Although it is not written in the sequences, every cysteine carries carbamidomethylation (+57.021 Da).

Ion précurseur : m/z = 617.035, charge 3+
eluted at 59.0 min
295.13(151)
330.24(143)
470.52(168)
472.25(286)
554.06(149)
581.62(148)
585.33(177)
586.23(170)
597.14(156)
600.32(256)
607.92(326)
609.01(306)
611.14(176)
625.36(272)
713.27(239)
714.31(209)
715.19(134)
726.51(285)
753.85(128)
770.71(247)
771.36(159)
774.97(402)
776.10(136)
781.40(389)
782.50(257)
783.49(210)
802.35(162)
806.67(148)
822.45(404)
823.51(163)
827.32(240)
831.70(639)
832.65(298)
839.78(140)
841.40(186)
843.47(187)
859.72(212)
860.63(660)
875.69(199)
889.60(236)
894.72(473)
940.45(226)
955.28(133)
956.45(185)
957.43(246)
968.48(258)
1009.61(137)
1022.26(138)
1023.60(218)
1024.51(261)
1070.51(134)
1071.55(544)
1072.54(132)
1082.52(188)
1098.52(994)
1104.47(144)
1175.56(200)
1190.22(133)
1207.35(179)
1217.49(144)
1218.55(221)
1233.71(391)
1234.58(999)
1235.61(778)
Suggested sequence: NGLLPIRLDQQIIIDK
Probability correct: 0.99
Not ruled out: none in contention
Mods: none; Formula: C83H145N23O24; Calculated monoisotopic mass: 1848.0833 Da; Backbone bonds with an ion: 11 of 15; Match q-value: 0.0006; Observed mass: 1848.083 Da; Residues whose order the peaks leave open: N1-G2, P5-I6, I13-D15
Peak annotations: 472.25 is z4, 585.33 is z5, 611.14 is precursor-H2O^3+, 625.36 is c6, 713.27 is z6, 726.51 is y12^2+, 774.97 is z13^2+, 781.40 is c7, 831.70 is z14^2+, 839.78 is y14^2+, 841.40 is z7, 860.63 is c15^2+, 894.72 is c8, 956.45 is z8, 1009.61 is c9

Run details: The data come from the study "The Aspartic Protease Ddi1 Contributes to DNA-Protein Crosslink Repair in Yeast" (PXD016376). Sample source (organism): Saccharomyces cerevisiae. Conditions of this sample: material: chromatin fraction. Protein cleavage by trypsin. Peptides were fragmented with EThcD and the spectra were recorded on Orbitrap Fusion. Fragment m/z values are accurate only to about 0.5.